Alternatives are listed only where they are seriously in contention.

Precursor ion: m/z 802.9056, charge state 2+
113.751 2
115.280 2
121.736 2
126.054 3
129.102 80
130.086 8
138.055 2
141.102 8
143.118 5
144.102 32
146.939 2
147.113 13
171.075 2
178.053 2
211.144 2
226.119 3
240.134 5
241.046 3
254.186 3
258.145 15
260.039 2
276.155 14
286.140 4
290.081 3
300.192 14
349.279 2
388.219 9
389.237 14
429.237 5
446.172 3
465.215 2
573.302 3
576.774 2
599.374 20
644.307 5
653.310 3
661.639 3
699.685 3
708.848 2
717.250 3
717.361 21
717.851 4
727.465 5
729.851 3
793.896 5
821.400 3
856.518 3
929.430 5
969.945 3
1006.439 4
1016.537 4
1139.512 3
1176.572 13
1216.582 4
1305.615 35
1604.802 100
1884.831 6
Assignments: 129.102 -> y1-H2O, 130.086 -> y1-NH3, 147.113 -> y1, 258.145 -> y2-H2O, 276.155 -> y2, 300.192 -> b2, 389.237 -> y3, 429.237 -> b3, 599.374 -> y5, 644.307 -> y10-H2O++, 653.310 -> y10++, 727.465 -> y6, 729.851 -> b11++, 793.896 -> prec-H2O++, 856.518 -> y7, 1006.439 -> b7, 1016.537 -> y8, 1176.572 -> y9, 1216.582 -> b9, 1305.615 -> y10, 1604.802 -> prec
First choice: LK(cm)EC(cam)C(cam)EKPLLEK, probability 0.30; or (cm)-LKEC(cam)C(cam)EKPLLEK, probability 0.30
Neutral mass: 1603.797 Da

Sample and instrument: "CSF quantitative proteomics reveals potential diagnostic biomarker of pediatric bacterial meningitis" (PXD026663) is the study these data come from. The sample originates from Homo sapiens. Enzyme used for proteolysis: trypsin. Which instrument? Q Exactive. Processing: isotope clusters collapsed and converted to charge 1; other peaks left as measured.